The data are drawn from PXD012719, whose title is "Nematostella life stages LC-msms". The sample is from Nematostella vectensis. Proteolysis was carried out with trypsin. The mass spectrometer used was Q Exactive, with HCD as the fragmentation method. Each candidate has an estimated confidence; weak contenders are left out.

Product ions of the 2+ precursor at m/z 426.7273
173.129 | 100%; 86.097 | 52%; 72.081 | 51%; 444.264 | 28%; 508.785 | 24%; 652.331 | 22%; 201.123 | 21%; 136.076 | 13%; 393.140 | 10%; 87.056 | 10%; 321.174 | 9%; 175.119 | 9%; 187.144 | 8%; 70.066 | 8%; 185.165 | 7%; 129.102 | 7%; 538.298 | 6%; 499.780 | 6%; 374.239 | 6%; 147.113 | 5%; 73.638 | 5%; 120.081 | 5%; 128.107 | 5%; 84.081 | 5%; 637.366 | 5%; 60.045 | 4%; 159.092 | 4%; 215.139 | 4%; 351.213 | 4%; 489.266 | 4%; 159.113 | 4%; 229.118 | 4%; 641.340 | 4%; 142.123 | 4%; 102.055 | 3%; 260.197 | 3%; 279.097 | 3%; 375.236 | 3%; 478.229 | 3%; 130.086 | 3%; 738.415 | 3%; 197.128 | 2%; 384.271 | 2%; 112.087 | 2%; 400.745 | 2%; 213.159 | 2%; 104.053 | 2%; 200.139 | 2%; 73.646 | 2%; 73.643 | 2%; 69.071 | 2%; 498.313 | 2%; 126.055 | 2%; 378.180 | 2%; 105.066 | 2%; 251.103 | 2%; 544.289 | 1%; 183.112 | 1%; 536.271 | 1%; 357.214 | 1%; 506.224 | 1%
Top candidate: SIYDNLK (confidence 98%)
Modifications: none; Calculated mass: 851.4389 Da; Mass error: +1.4 ppm; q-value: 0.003; Neutral mass: 851.440 Da
What each peak is: a1 60.045 | K-NH3 immonium 84.081 | L/I immonium 86.097 | N immonium 87.056 | y1-H2O 129.102 | y1-NH3 130.086 | Y immonium 136.076 | y1 147.113 | a2 173.129 | b2-H2O 183.112 | b2 201.123 | int. YD-CO 251.103 | y2 260.197 | int. YD 279.097 | y3-NH3 357.214 | y3 374.239 | int. YDN 393.140 | y4 489.266 | int. IYDN 506.224 | y5 652.331